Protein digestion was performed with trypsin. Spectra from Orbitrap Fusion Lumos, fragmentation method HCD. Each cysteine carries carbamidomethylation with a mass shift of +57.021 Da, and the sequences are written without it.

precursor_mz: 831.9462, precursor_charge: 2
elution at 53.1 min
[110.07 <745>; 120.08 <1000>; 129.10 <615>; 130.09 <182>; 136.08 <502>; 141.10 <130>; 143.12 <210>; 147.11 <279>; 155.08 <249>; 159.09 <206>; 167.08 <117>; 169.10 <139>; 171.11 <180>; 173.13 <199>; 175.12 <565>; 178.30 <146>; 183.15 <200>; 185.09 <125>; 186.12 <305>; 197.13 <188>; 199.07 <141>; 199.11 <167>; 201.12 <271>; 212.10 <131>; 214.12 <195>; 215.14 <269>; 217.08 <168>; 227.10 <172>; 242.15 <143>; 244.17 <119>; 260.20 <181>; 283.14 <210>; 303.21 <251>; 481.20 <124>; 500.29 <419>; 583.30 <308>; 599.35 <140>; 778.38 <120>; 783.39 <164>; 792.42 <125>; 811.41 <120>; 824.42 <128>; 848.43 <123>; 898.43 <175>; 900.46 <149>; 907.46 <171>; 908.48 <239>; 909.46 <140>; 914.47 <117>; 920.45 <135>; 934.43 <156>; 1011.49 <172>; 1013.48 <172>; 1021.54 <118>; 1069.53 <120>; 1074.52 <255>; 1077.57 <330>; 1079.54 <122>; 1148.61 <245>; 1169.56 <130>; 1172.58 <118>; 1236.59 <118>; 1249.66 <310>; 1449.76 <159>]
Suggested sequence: NVSLTAGIDNLFDKR, 99%
Elemental formula: C72H119N21O24; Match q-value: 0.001; Neutral mass: 1661.878 Da
Peak identities:
175.12  y1
303.21  y2
907.46  y7
1077.57  y9
1148.61  y10
1249.66  y11
1449.76  y13
214.12  b2
283.14  b3-18
186.12  a2
242.15  internal AGI
120.08  immonium F